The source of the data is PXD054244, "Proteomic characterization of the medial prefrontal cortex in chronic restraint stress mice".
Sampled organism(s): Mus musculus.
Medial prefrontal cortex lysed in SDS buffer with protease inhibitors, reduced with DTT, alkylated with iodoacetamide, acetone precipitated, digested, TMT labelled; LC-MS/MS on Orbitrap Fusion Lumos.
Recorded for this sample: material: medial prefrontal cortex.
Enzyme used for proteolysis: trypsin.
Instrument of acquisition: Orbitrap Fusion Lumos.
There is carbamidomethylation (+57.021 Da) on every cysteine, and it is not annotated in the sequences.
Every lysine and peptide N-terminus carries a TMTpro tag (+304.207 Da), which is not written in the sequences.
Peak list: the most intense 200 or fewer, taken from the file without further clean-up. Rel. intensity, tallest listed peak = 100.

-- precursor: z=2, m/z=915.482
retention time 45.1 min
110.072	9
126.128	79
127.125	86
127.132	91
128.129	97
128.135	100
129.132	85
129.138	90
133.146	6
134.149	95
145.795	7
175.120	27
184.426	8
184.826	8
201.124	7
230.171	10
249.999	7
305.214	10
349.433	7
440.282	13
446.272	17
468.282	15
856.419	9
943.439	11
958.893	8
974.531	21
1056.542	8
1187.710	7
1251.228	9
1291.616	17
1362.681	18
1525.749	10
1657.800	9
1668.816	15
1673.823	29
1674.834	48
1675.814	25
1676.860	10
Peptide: YAGMESIQAELSAR (90%)
Modifications: only the fixed ones
Chemical formula: C72[13C]7H129N19[15N]2O26S
Monoisotopic mass: 1828.9314 Da
Explained intensity: 79%
Species: Mus musculus
Precursor neutral mass: 1828.949 Da
Order not shown by the fragments: G3-E5, Q8-E10, L11-A13
Labelled peaks: 126.128 -> tag reporter; 127.125 -> tag reporter; 127.132 -> tag reporter; 128.129 -> tag reporter; 128.135 -> tag reporter; 129.132 -> tag reporter; 129.138 -> tag reporter; 133.146 -> tag reporter; 134.149 -> tag reporter; 175.120 -> y1; 305.214 -> cleaved tag; 440.282 -> a1; 446.272 -> y4; 468.282 -> b1; 856.419 -> b5; 943.439 -> b6; 974.531 -> y9; 1056.542 -> b7; 1291.616 -> y12; 1362.681 -> y13